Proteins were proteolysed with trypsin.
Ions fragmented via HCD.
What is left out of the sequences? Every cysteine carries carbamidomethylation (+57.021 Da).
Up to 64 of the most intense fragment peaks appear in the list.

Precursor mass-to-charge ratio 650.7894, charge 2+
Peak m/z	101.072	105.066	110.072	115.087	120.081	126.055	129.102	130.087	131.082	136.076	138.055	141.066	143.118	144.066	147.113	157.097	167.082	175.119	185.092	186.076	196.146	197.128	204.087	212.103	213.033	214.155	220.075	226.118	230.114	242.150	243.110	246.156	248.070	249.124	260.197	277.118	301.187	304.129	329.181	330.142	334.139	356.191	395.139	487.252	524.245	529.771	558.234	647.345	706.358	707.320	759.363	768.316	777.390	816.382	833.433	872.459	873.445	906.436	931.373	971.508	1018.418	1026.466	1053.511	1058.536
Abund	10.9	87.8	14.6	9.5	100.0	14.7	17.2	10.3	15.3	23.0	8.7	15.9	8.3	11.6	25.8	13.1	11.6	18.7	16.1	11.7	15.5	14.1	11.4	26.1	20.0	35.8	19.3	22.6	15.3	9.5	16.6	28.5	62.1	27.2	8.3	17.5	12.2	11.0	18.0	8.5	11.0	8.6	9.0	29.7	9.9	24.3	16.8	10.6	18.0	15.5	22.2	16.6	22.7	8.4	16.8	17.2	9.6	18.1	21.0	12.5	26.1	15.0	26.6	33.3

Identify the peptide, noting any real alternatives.
#1 SCFEASNQMVK | 99%

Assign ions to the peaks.
immonium F: 120.081
b2: 248.070
y9: 1053.511
y1: 147.113
y7: 777.390
a2: 220.075
y8: 906.436
y6: 706.358
y1-H2O: 129.102
immonium Q: 101.072
y1-NH3: 130.087
b3: 395.139
SNQ internal: 330.142
Probable co-eluting peptide: GTAVVLGNTPAGDK, charge 2, m/z 650.35; its peaks: b3 230.114, b4 329.181, y5 487.252, y8 759.363